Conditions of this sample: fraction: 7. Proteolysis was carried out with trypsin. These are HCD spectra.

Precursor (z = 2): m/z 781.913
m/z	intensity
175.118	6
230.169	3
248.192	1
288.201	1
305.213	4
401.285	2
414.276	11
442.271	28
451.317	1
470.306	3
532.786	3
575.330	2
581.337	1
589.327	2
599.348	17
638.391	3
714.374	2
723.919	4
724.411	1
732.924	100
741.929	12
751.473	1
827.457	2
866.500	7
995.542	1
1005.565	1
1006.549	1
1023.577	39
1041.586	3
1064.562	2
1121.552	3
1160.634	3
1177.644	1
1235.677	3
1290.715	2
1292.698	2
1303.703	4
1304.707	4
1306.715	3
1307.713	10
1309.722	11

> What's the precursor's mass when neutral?
Applying (m/z − 1.00728) × 2 yields 1561.811 Da.

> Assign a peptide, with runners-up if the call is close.
(+304.21)-HPVLDES(+79.97)LIR
P(correct): 0.99
Also possible: -

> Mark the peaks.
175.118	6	y1
230.169	3	none
248.192	1	none
288.201	1	y2
305.213	4	intact tag
401.285	2	y3
414.276	11	a1
442.271	28	b1
451.317	1	none
470.306	3	y4-H3PO4
532.786	3	b7-H3PO4++
575.330	2	none
581.337	1	none
589.327	2	b8-H3PO4++
599.348	17	y5-H3PO4
638.391	3	b3
714.374	2	y6-H3PO4
723.919	4	none
724.411	1	none
732.924	100	precursor-H3PO4++
741.929	12	none
751.473	1	b4
827.457	2	y7-H3PO4
866.500	7	b5
995.542	1	b6
1005.565	1	none
1006.549	1	none
1023.577	39	y9-H3PO4
1041.586	3	none
1064.562	2	b7-H3PO4
1121.552	3	y9
1160.634	3	none
1177.644	1	b8-H3PO4
1235.677	3	none
1290.715	2	none
1292.698	2	none
1303.703	4	none
1304.707	4	none
1306.715	3	none
1307.713	10	none
1309.722	11	none

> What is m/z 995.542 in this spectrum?
It is b6 at m/z 995.542: the first 6 residues (HPVLDE), charge 1+.

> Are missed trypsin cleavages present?
None present.

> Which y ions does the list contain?
y1, y2, y3 and y9.

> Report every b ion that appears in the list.
b1, b3, b4, b5 and b6.